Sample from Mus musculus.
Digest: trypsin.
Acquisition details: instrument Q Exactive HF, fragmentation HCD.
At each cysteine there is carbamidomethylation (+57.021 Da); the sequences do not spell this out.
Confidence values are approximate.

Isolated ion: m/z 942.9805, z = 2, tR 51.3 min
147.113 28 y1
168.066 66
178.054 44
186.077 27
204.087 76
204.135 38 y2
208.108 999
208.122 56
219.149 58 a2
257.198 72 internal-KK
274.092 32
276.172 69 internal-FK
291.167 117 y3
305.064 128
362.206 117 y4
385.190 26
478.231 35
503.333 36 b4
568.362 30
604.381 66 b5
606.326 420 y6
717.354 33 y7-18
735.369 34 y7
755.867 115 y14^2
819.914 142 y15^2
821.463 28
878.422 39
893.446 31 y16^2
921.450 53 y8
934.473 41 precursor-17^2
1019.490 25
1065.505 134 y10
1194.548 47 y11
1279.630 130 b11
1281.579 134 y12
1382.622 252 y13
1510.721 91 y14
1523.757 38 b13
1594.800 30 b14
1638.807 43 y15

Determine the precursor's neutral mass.
Multiplying (m/z − 1.00728) by 2 gives a neutral mass of 1883.946 Da.

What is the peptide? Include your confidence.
{"VFKKTSEGSWEPFASGK": "firm"}

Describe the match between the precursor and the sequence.
Referenced to the computed m/z of 942.9782, the error is +2.5 ppm.

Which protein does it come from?
Transthyretin (Ttr, P07309), residues 52 to 68.

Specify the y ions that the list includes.
y1, y2, y3, y4, y6, y7, y8, y10, y11, y12, y13, y14, y15 and y16.